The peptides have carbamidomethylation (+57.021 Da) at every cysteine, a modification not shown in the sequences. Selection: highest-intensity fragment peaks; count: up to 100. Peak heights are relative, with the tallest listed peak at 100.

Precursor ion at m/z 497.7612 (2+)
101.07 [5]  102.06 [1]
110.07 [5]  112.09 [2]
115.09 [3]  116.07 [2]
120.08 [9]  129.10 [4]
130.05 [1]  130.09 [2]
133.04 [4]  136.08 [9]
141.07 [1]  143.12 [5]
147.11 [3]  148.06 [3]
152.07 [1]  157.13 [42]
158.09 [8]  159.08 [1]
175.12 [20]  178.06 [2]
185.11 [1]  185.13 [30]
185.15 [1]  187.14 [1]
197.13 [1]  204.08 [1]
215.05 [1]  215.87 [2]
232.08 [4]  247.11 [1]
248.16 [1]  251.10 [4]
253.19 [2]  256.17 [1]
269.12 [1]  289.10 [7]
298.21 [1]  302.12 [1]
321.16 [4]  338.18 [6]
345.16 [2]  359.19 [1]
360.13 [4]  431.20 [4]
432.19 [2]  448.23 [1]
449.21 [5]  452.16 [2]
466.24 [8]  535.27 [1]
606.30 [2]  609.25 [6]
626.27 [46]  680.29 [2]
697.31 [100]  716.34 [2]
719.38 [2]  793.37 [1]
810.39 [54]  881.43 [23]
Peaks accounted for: 175.12 (y1 +R), 338.18 (y2 +Y), 466.24 (y3 +Q), 626.27 (y4 +C), 697.31 (y5 +A), 810.39 (y6 +I), 881.43 (y7 +A), 185.13 (b2 +LA), 298.21 (b3 +I), 158.09 (y1-NH3), 321.16 (y2-NH3), 448.23 (y3-H2O), 449.21 (y3-NH3), 609.25 (y4-NH3), 680.29 (y5-NH3), 793.37 (y6-NH3), 157.13 (a2), 204.08 (int(AC-CO)), 232.08 (int(AC)), 256.17 (int(AIA)), 289.10 (int(CQ)), 345.16 (int(IAC)), 360.13 (int(ACQ)), 452.16 (int(CQY)), 101.07 (Imm-Q), 112.09 (Imm-R-NH3), 133.04 (Imm-C(cam)), 136.08 (Imm-Y)
Call: LAIACQYR, high, 99%
Molecular formula: C43H71N13O12S | Monoisotopic mass: 993.5066 Da | Matched intensity: 84% | Bond coverage: 7 of 7 | Protein match: Trifunctional enzyme subunit alpha, mitochondrial (Hadha, Q8BMS1) | Protein's organism: Mus musculus | Observed mass: 993.508 Da | Termini: one end was not made by the enzyme | Order not shown by the fragments: none

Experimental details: Taxonomy: Mus musculus. The proteins had been digested by trypsin. Instrument for these spectra: Q Exactive HF.